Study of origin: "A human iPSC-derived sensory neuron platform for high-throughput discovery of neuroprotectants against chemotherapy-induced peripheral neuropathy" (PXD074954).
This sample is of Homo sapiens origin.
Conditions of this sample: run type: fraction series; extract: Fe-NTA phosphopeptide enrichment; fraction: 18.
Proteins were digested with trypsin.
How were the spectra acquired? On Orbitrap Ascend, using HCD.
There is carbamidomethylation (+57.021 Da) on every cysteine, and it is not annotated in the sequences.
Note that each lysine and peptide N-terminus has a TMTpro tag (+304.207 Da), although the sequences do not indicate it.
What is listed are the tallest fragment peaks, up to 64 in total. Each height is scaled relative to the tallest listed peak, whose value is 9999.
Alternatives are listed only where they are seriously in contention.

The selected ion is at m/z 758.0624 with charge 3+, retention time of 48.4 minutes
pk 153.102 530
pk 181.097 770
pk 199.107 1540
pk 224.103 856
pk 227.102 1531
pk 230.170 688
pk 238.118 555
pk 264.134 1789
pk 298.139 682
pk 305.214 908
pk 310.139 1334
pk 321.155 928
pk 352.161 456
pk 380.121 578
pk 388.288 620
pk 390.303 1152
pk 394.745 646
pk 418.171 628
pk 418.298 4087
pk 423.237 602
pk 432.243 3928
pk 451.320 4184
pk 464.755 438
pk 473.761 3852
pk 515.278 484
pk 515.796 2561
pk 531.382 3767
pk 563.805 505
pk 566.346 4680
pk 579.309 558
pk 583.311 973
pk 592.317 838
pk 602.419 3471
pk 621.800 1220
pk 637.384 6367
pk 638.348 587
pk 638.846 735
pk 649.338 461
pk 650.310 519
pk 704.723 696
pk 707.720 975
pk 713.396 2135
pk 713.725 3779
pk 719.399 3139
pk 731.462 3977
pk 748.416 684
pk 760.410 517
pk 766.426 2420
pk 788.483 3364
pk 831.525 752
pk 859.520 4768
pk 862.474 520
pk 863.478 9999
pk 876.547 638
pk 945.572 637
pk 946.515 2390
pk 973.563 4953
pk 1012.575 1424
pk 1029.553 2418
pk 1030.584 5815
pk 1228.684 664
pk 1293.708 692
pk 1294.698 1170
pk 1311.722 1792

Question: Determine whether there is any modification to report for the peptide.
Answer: Yes, report phosphorylation on T11.

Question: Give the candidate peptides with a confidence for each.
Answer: IIAEGANGPTT[Phospho]PEADK (prob. 98%)

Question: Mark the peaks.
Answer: internal-PT-H2O (181.097); internal-PT (199.107); internal-PE (227.102); internal-PEA (298.139); intact tag (305.214); internal-PTT[Phospho] (380.121); a1+ (390.303); b1+ (418.298); y5-H2O++ (423.237); y5++ (432.243); y1+ (451.320); y6-H3PO4++ (473.761); b2+ (531.382); y2+ (566.346); b3+ (602.419); y8++ (621.800); y3+ (637.384); y9++ (650.310); b4+ (731.462); y4-H2O+ (748.416); y4+ (766.426); b5+ (788.483); a6+ (831.525); b6+ (859.520); y5+ (863.478); a7+ (945.572); y6-H3PO4+ (946.515); b7+ (973.563); b8-H2O+ (1012.575); b8+ (1030.584); b10+ (1228.684); b11-H3PO4+ (1311.722)